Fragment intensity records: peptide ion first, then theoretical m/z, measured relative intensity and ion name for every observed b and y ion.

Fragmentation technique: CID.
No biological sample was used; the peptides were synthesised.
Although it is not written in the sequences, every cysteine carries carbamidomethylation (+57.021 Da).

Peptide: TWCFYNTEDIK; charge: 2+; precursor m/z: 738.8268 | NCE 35
260.197|13% [y2]
288.134|23% [b2]
375.224|3% [y3]
448.165|9% [b3]
504.266|9% [y4]
595.233|21% [b4]
605.314|8% [y5]
688.303|5% [y10++]
719.357|18% [y6]
758.297|3% [b5]
872.340|2% [b6]
882.420|30% [y7]
973.387|2% [b7]
1029.489|44% [y8]
1102.430|2% [b8]
1189.519|100% [y9]
1217.457|7% [b9]
1330.541|6% [b10]

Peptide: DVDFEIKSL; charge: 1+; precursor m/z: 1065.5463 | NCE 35
330.130|5% [b3]
347.229|10% [y3]
460.313|13% [y4]
477.198|8% [b4]
589.356|5% [y5]
606.241|59% [b5]
719.325|71% [b6]
736.424|19% [y6]
847.420|7% [b7]
851.451|6% [y7]
934.452|100% [b8]
950.519|14% [y8]

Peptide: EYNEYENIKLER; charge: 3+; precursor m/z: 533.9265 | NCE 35
175.119|6% [y1]
273.174|7% [y4++]
293.113|8% [b2]
304.162|4% [y2]
329.716|5% [y5++]
386.737|43% [y6++]
407.156|10% [b3]
417.246|15% [y3]
451.259|100% [y7++]
545.341|16% [y4]
597.312|52% [y9++]
648.809|1% [b10++]
654.333|47% [y10++]
658.425|6% [y5]
713.330|2% [b11++]
772.468|11% [y6]

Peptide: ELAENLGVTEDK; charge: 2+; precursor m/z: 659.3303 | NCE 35
243.134|4% [b2]
262.140|9% [y2]
314.171|2% [b3]
391.182|9% [y3]
443.214|3% [b4]
492.230|100% [y4]
502.748|5% [y9++]
538.267|12% [y10++]
557.257|3% [b5]
591.298|12% [y5]
594.809|2% [y11++]
648.320|91% [y6]
670.341|5% [b6]
761.404|25% [y7]
826.430|10% [b8]
875.447|40% [y8]
927.478|3% [b9]
1004.490|21% [y9]
1056.521|4% [b10]
1075.527|33% [y10]
1171.548|2% [b11]

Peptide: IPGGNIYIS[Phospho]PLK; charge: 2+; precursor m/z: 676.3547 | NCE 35
211.144|1% [b2]
260.197|2% [y2]
325.187|1% [b4]
357.250|9% [y3]
439.230|5% [b5]
514.265|2% [y8++]
524.248|12% [y4]
552.314|7% [b6]
571.286|97% [y10++]
619.813|100% [y11++]
637.332|12% [y5]
715.377|4% [b7]
800.395|14% [y6]
828.461|6% [b8]
913.479|3% [y7]
995.460|2% [b9]
1027.522|2% [y8]
1084.544|2% [y9]
1092.513|12% [b10]
1141.565|12% [y10]
1205.597|5% [b11]
1238.618|2% [y11]

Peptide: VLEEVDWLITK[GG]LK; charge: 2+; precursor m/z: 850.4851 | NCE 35
260.197|5% [y2]
342.202|6% [b3]
415.279|2% [y6++]
471.245|18% [b4]
502.335|33% [y3]
508.319|1% [y7++]
570.313|14% [b5]
603.382|100% [y4]
615.366|2% [y9++]
679.888|3% [y10++]
685.340|19% [b6]
716.466|84% [y5]
744.409|26% [y11++]
800.951|7% [y12++]
829.551|64% [y6]
871.420|16% [b7]
984.504|36% [b8]
1015.630|60% [y7]
1097.588|27% [b9]
1130.657|94% [y8]
1198.635|8% [b10]
1229.725|30% [y9]
1358.768|15% [y10]
1440.773|6% [b11]
1487.810|11% [y11]
1553.857|7% [b12]

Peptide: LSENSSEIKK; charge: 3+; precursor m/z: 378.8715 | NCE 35
201.123|6% [b2]
388.292|2% [y3]
403.224|4% [y7++]
467.746|29% [y8++]
511.262|100% [y9++]
517.334|11% [y4]

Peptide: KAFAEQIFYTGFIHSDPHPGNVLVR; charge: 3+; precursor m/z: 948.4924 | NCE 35
387.271|1% [y3]
418.245|1% [b4]
446.262|1% [y8++]
486.340|1% [y4]
494.788|16% [y9++]
547.287|5% [b5]
552.301|1% [y10++]
595.817|2% [y11++]
600.383|2% [y5]
657.404|6% [y6]
664.347|7% [y12++]
675.346|2% [b6]
702.353|1% [b12++]
720.889|3% [y13++]
754.457|41% [y7]
758.895|5% [b13++]
788.430|9% [b7]
794.423|4% [y14++]
822.934|6% [y15++]
827.425|11% [b14++]
870.941|5% [b15++]
873.458|9% [y16++]
891.516|6% [y8]
928.454|100% [b16++]
935.499|6% [b8]
954.989|1% [y17++]
976.981|2% [b17++]
988.569|97% [y9]
1028.524|24% [y18++]
1045.510|15% [b18++]
1085.066|13% [y19++]
1094.036|2% [b19++]
1098.562|4% [b9]
1103.596|6% [y10]
1122.547|2% [b20++]
1149.095|6% [y20++]
1179.569|3% [b21++]
1190.628|9% [y11]
1199.609|4% [b10]
1213.616|7% [y21++]
1229.103|3% [b22++]
1249.135|8% [y22++]
1256.631|3% [b11]
1285.645|2% [b23++]
1322.669|10% [y23++]
1327.687|5% [y12]
1335.179|6% [b24++]
1358.188|7% [y24++]
1403.699|4% [b12]
1440.771|2% [y13]
1516.783|7% [b13]
1855.901|7% [b16]

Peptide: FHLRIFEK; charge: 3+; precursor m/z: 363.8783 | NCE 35
147.113|8% [y1]
212.116|3% [y3++]
268.658|3% [y4++]
276.155|1% [y2]
277.664|4% [b4++]
285.135|42% [b2]
334.206|5% [b5++]
346.708|8% [y5++]
398.219|11% [b3]
403.250|100% [y6++]
407.740|14% [b6++]
423.224|3% [y3]
471.780|64% [y7++]
472.261|83% [b7++]
536.308|3% [y4]
667.404|1% [b5]
814.472|1% [b6]

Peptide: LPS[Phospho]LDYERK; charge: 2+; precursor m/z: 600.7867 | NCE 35
211.144|5% [b2]
298.164|5% [y4++]
303.214|11% [y2]
355.677|3% [y5++]
378.142|4% [b3]
412.219|13% [y6++]
432.257|4% [y3]
491.227|2% [b4]
495.718|100% [y7++]
527.734|4% [b8++]
544.245|19% [y8++]
595.320|11% [y4]
606.253|2% [b5]
710.347|10% [y5]
769.317|4% [b6]
823.431|14% [y6]
898.359|6% [b7]
990.429|6% [y7]
1054.460|2% [b8]

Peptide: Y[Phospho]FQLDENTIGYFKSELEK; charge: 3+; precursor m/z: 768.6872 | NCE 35
367.208|8% [y6++]
391.105|20% [b2]
440.742|2% [y7++]
519.164|14% [b3]
522.274|3% [y8++]
550.785|8% [y9++]
605.314|2% [y5]
607.327|2% [y10++]
632.248|12% [b4]
657.851|4% [y11++]
714.872|11% [y12++]
733.409|5% [y6]
747.275|14% [b5]
779.393|11% [y13++]
836.907|68% [y14++]
876.318|2% [b6]
880.477|2% [y7]
893.890|100% [b14++]
957.478|52% [y16++]
958.411|11% [b15++]
990.360|1% [b7]
1031.012|2% [y17++]
1079.474|1% [b17++]
1100.562|2% [y9]
1204.492|1% [b9]

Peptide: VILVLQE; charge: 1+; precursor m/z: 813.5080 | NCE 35
276.119|7% [y2]
326.244|39% [b3]
389.203|24% [y3]
425.312|80% [b4]
488.271|18% [y4]
538.396|100% [b5]
601.356|23% [y5]
666.455|95% [b6]